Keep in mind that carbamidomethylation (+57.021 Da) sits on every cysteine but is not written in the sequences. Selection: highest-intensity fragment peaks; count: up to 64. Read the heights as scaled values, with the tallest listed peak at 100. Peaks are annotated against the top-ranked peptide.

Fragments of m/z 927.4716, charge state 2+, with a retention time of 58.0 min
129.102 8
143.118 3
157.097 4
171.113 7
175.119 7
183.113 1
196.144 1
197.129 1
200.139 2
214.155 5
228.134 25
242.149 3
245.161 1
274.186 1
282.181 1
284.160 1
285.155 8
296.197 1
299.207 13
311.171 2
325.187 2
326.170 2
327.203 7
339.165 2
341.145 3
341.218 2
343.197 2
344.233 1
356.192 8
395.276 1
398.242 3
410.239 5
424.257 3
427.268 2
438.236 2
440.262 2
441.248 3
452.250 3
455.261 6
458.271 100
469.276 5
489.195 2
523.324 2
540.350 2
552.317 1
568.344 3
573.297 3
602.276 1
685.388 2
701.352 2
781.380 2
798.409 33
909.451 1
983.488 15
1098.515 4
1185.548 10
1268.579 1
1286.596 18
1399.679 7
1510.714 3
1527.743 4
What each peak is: 175.119 y1; 274.186 y2; 458.271 y4; 573.297 y5; 701.352 y7; 798.409 y8; 983.488 y10; 1098.515 y11; 1185.548 y12; 1286.596 y13; 1399.679 y14; 1527.743 y15; 171.113 b2; 228.134 b3; 327.203 b4; 455.261 b5; 568.344 b6; 440.262 y4-H2O; 441.248 y4-NH3; 781.380 y8-NH3; 1268.579 y13-H2O; 1510.714 y15-NH3; 438.236 b5-NH3; 143.118 a2; 200.139 a3; 299.207 a4; 427.268 a5; 540.350 a6; 129.102 internal GV-CO; 157.097 internal GV; 214.155 internal QI-CO; 242.149 internal QI; 284.160 internal PSV; 285.155 internal GVQ; 325.187 internal QIT-H2O; 341.145 internal PGAD; 341.218 internal VQI; 343.197 internal QIT; 356.192 internal AGVQ; 398.242 internal GVQI
Peptide call: VAGVQITSDGQPGADPSVR, 99%
Modified residues: none
Molecular formula: C77H128N24O29
Precursor error: +0.4 ppm
Intensity explained: 89%
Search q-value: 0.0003
Precursor neutral mass: 1852.929 Da

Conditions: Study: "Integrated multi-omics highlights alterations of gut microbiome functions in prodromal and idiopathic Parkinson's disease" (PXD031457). Multi-omics study (metagenomics, metatranscriptomics, metabolomics and metaproteomics) of fecal microbiomes from people with Parkinson's disease, people with idiopathic REM sleep behaviour disorder (a prodrome of Parkinson's disease) and healthy controls. These runs are label-free metaproteomics of stool samples, aimed at functional differences of the gut microbiome between the groups. Conditions of this sample: organism: human gut metagenome; material: feces. Digest: trypsin. Which instrument? Q Exactive HF.